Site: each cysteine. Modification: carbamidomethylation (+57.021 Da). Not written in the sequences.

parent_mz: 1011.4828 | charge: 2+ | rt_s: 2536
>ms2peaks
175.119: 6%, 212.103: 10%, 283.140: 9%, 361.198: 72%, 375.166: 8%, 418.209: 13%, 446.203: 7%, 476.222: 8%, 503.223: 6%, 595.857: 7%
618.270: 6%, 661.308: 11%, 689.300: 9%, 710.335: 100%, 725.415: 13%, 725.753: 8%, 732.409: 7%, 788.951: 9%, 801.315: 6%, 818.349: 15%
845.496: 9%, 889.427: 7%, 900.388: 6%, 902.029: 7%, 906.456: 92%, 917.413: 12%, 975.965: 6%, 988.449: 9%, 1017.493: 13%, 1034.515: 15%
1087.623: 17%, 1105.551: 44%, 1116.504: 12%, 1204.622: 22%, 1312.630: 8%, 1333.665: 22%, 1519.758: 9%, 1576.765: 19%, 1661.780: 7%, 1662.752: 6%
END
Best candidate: APNYGWEVAQPVPHDWR (confidence 99%)
Mods: none
Chemical formula: C94H128N26O25
Calculated monoisotopic mass: 2020.9544 Da
Precursor error: -1.7 ppm
Protein's organism: Homo sapiens
Measured neutral mass: 2020.951 Da
Residues whose order the peaks leave open: P2-N3, P11-V12, P13-H14
Marked peaks: 175.119 = y1 | 361.198 = y2 | 476.222 = y3 | 710.335 = y5 | 906.456 = y7 | 1034.515 = y8 | 1105.551 = y9 | 1204.622 = y10 | 1333.665 = y11 | 1576.765 = y13 | 975.965 = y16(2+) | 283.140 = b3 | 446.203 = b4 | 503.223 = b5 | 689.300 = b6 | 818.349 = b7 | 917.413 = b8 | 988.449 = b9 | 1116.504 = b10 | 1312.630 = b12 | 1661.780 = b15 | 889.427 = y7-17 | 1017.493 = y8-17 | 801.315 = b7-17 | 900.388 = b8-17 | 418.209 = a4 | 661.308 = a6 | 212.103 = int PN | 375.166 = int PNY | 618.270 = int PNYGW

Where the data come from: The material is from Homo sapiens. Fragmented using HCD.